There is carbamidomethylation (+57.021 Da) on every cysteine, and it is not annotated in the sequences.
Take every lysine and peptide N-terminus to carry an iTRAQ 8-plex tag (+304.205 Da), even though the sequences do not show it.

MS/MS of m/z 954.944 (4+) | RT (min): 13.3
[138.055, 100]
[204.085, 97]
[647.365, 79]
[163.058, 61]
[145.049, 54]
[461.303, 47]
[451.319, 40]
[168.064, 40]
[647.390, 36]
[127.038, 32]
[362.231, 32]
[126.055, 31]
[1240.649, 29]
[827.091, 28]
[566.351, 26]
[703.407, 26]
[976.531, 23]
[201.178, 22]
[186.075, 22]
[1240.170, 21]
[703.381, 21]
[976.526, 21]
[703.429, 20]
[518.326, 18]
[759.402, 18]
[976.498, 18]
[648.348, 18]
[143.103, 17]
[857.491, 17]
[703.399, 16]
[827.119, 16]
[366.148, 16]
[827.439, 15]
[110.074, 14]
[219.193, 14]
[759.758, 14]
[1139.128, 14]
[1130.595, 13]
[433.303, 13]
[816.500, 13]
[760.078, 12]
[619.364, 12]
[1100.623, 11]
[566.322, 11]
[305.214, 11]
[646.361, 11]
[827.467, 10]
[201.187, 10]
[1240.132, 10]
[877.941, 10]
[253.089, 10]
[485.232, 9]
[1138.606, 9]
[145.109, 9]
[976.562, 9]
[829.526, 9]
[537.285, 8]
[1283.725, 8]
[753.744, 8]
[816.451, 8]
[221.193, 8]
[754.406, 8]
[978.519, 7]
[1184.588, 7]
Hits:
1) GVGEPLN(+1540.53)ETVCIHDK 0.90
Modifications: an N-glycan of composition HexNAc2Hex7 on N7
Backbone bonds with an ion: 10 of 14
Precursor neutral mass: 3815.747 Da
Residues whose order the peaks leave open: P5-L6, N7-V10
Peak annotations: 110.074 = immonium H; 138.055 = ox HexNAc fragment; 168.064 = ox HexNAc-2H2O; 186.075 = ox HexNAc-H2O; 204.085 = ox HexNAc; 305.214 = cleaved tag; 362.231 = b1; 433.303 = a2; 451.319 = y1; 461.303 = b2; 518.326 = b3; 566.351 = y2; 647.365 = b4; 703.407 = y3; 759.402 = Y0³⁺; 816.500 = y4; 827.091 = Y1³⁺; 857.491 = b6; 976.526 = y5; 1138.606 = Y0²⁺; 1184.588 = b9-NH3; 1240.170 = Y1²⁺

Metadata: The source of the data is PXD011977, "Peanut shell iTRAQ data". Sample origin: Arachis hypogaea. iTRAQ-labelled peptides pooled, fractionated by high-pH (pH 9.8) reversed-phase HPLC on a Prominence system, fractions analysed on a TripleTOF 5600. Proteins were cut into peptides with trypsin. The instrument in this experiment was TripleTOF 5600.